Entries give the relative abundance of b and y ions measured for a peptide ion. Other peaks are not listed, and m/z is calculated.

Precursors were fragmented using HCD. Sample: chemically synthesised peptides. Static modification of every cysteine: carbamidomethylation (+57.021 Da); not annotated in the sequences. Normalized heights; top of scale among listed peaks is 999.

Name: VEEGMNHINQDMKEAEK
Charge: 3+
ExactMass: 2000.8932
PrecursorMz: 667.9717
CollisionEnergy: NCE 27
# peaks
pk 147.113 30 = y1
pk 229.118 380 = b2
pk 276.155 10 = y2
pk 347.193 30 = y3
pk 358.161 30 = b3
pk 368.189 40 = y6 2+
pk 476.235 30 = y4
pk 546.753 20 = y9 2+
pk 603.295 20 = y10 2+
pk 604.330 20 = y5
pk 634.272 10 = b11 2+
pk 671.825 50 = y11 2+
pk 728.846 80 = y12 2+
pk 735.371 30 = y6
pk 794.366 40 = y13 2+
pk 797.325 10 = b7
pk 822.877 350 = y14 2+
pk 828.361 10 = b14 2+
pk 850.398 20 = y7
pk 887.398 999 = y15 2+
pk 910.409 20 = b8
pk 928.401 30 = b16 2+
pk 951.920 350 = y16 2+
pk 978.456 20 = y8
pk 1092.499 40 = y9
pk 1205.583 20 = y10

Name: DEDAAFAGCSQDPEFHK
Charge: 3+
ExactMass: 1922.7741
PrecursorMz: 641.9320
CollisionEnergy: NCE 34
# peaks
pk 147.113 300 = y1
pk 245.077 619 = b2
pk 284.172 320 = y2
pk 360.104 679 = b3
pk 431.141 150 = b4
pk 431.240 200 = y3
pk 494.230 40 = y8 2+
pk 502.178 80 = b5
pk 560.283 50 = y4
pk 602.756 170 = y10 2+
pk 638.275 140 = y11 2+
pk 657.336 999 = y5
pk 711.809 50 = y12 2+
pk 747.328 50 = y13 2+
pk 772.362 200 = y6
pk 900.421 60 = y7
pk 987.453 260 = y8
pk 1147.484 120 = y9
pk 1204.505 290 = y10
pk 1275.542 160 = y11

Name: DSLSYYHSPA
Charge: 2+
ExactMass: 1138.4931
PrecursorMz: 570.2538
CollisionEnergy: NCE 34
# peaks
pk 187.108 839 = y2
pk 203.066 999 = b2
pk 274.140 414 = y3
pk 316.150 181 = b3
pk 369.166 64 = y6 2+
pk 403.182 202 = b4
pk 411.199 638 = y4
pk 412.682 32 = y7 2+
pk 566.246 21 = b5
pk 574.262 308 = y5
pk 737.325 287 = y6
pk 824.357 691 = y7
pk 866.368 21 = b7
pk 937.441 106 = y8
pk 953.400 21 = b8

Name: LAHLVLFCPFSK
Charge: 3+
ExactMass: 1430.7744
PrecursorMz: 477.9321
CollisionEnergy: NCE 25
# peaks
pk 147.113 10 = y1
pk 185.128 10 = b2
pk 234.145 90 = y2
pk 239.637 100 = y4 2+
pk 267.674 20 = b5 2+
pk 319.652 100 = y5 2+
pk 322.187 40 = b3
pk 324.216 30 = b6 2+
pk 381.213 50 = y3
pk 393.186 110 = y6 2+
pk 397.750 40 = b7 2+
pk 435.271 80 = b4
pk 449.728 10 = y7 2+
pk 477.765 90 = b8 2+
pk 478.266 999 = y4
pk 534.340 300 = b5
pk 624.334 10 = y10 2+
pk 638.297 320 = y5
pk 647.424 320 = b6
pk 659.852 30 = y11 2+
pk 785.365 230 = y6
pk 794.492 210 = b7
pk 898.449 40 = y7
pk 954.523 30 = b8

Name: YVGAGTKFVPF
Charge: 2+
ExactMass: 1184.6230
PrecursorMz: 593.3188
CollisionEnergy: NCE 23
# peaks
pk 263.139 999 = y2
pk 320.160 40 = b3
pk 362.207 10 = y3
pk 391.198 30 = b4
pk 462.253 20 = y9 2+
pk 510.779 30 = b10 2+
pk 795.440 40 = y7
pk 824.430 20 = b8
pk 866.477 10 = y8
pk 923.499 579 = y9

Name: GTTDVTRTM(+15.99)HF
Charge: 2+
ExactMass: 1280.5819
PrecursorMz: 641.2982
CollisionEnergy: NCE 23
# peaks
pk 166.086 60 = y1
pk 303.145 300 = y2
pk 375.151 130 = b4
pk 454.226 180 = y7 2+
pk 474.219 140 = b5
pk 511.740 130 = y8 2+
pk 551.228 70 = y4
pk 558.759 999 = b10 2+
pk 562.264 320 = y9 2+
pk 707.329 180 = y5
pk 731.368 110 = b7
pk 808.377 370 = y6
pk 832.416 80 = b8
pk 907.445 110 = y7
pk 979.451 470 = b9
pk 1022.472 110 = y8

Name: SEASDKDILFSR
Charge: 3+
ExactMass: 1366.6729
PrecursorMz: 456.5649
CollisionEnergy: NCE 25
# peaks
pk 175.119 20 = y1
pk 205.113 20 = y3 2+
pk 217.082 240 = b2
pk 261.655 30 = y4 2+
pk 262.151 60 = y2
pk 288.119 20 = b3
pk 367.154 20 = b7 2+
pk 409.219 330 = y3
pk 439.758 50 = y7 2+
pk 497.272 40 = y8 2+
pk 522.303 200 = y4
pk 540.788 180 = y9 2+
pk 576.306 999 = y10 2+
pk 635.388 50 = y5
pk 640.828 60 = y11 2+
pk 733.300 110 = b7
pk 750.414 80 = y6
pk 846.384 130 = b8
pk 959.468 10 = b9

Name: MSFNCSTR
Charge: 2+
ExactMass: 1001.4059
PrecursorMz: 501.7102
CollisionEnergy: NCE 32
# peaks
pk 175.119 110 = y1
pk 219.080 210 = b2
pk 262.118 60 = y4 2+
pk 276.167 50 = y2
pk 319.140 30 = y5 2+
pk 363.199 170 = y3
pk 366.148 10 = b3
pk 392.674 60 = y6 2+
pk 436.190 10 = y7 2+
pk 523.229 340 = y4
pk 637.272 709 = y5
pk 784.341 779 = y6
pk 871.373 999 = y7

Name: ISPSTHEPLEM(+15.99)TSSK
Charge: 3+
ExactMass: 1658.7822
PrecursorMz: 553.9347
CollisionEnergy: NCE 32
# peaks
pk 147.113 60 = y1
pk 201.123 430 = b2
pk 234.145 70 = y2
pk 321.177 60 = y3
pk 406.197 10 = y7 2+
pk 422.225 90 = y4
pk 454.723 310 = y8 2+
pk 569.260 100 = y5
pk 587.774 120 = y10 2+
pk 638.298 140 = y11 2+
pk 681.814 210 = y12 2+
pk 730.340 999 = y13 2+
pk 752.357 10 = b7
pk 773.856 400 = y14 2+
pk 811.387 70 = y7
pk 908.439 679 = y8
pk 1037.482 160 = y9
pk 1174.541 50 = y10
pk 1275.589 10 = y11
pk 1362.621 10 = y12